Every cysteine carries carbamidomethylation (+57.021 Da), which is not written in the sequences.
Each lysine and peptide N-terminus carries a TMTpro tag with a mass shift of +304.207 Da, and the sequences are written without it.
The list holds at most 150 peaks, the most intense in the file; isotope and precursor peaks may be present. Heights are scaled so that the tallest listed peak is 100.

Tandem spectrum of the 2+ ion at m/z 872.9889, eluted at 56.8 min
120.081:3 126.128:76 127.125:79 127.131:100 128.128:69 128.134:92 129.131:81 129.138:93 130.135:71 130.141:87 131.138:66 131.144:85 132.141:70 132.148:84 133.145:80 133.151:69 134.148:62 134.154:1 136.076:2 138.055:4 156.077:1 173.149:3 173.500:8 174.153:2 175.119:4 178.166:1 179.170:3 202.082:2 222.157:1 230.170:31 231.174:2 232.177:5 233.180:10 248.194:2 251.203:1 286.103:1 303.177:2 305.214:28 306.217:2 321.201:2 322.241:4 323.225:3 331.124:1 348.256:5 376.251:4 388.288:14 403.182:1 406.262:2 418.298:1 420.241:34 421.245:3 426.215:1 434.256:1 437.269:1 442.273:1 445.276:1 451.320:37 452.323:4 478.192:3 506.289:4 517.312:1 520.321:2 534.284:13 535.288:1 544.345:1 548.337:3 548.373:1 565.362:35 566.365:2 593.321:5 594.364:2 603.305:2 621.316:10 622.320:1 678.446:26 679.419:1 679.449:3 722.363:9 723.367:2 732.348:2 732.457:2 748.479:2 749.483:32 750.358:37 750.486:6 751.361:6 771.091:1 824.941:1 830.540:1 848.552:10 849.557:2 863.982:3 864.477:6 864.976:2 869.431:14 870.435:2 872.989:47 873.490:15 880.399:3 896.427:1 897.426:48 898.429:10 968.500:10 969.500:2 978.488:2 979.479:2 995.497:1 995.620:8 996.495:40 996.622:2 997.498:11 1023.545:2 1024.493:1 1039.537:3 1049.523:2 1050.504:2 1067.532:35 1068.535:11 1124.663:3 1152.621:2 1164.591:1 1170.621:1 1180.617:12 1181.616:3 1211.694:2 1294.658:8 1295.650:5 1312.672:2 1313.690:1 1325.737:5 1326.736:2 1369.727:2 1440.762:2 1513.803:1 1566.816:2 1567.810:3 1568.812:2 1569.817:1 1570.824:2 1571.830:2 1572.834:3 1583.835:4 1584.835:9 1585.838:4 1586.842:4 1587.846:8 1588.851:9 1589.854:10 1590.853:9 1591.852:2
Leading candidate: DNSEFVALNK
Estimated confidence: 99%
Other possibilities: none
Formula: C65[13C]14H127N15[15N]4O24
Bonds covered: 9 of 9
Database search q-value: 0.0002
Protein: Polynucleotide 5'-hydroxyl-kinase NOL9 (Nol9, A0A8I5YBW7)
Position in protein: 273-282
Order not shown by the fragments: none
Fragment assignments: imm. F = 120.081, reporter = 126.128, reporter = 127.125, reporter = 127.131, reporter = 128.128, reporter = 128.134, reporter = 129.131, reporter = 129.138, reporter = 130.135, reporter = 130.141, reporter = 131.138, reporter = 131.144, reporter = 132.141, reporter = 132.148, reporter = 133.145, reporter = 133.151, reporter = 134.148, reporter = 134.154, internal-NS = 202.082, intact tag = 305.214, intact tag isotope = 306.217, internal-NSE = 331.124, b1+ = 420.241, b1+ isotope = 421.245, y1+ = 451.320, y1+ isotope = 452.323, internal-NSEF = 478.192, a2+ = 506.289, b2+ = 534.284, b2+ isotope = 535.288, y2-NH3+ = 548.337, y2+ = 565.362, y2+ isotope = 566.365, a3+ = 593.321, b3-H2O+ = 603.305, b3+ = 621.316, b3+ isotope = 622.320, y3+ = 678.446, y3+ isotope = 679.449, a4+ = 722.363, a4+ isotope = 723.367, b4-H2O+ = 732.348, y4-NH3+ = 732.457, y4+ = 749.483, b4+ = 750.358, y4+ isotope = 750.486, b4+ isotope = 751.361, y5+ = 848.552, y5+ isotope = 849.557, precursor-H2O++ = 863.982, precursor-NH3++ = 864.477, precursor-NH3++ isotope = 864.976, a5+ = 869.431, a5+ isotope = 870.435, precursor++ = 872.989, precursor++ isotope = 873.490, b5-NH3+ = 880.399, b5+ = 897.426, b5+ isotope = 898.429, a6+ = 968.500, a6+ isotope = 969.500, b6-H2O+ = 978.488, y6+ = 995.620, b6+ = 996.495, y6+ isotope = 996.622, b6+ isotope = 997.498, a7+ = 1039.537, b7-H2O+ = 1049.523, b7-NH3+ = 1050.504, b7+ = 1067.532, b7+ isotope = 1068.535, y7+ = 1124.663, a8+ = 1152.621, b8+ = 1180.617, b8+ isotope = 1181.616, y8+ = 1211.694, b9+ = 1294.658, b9+ isotope = 1295.650, y9+ = 1325.737, y9+ isotope = 1326.736

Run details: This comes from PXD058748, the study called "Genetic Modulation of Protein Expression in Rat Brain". Organism(s): Rattus norvegicus. Conditions of this sample: material: whole brain. The digest was prepared with trypsin. Spectra were acquired by HCD fragmentation; the instrument was Orbitrap Fusion.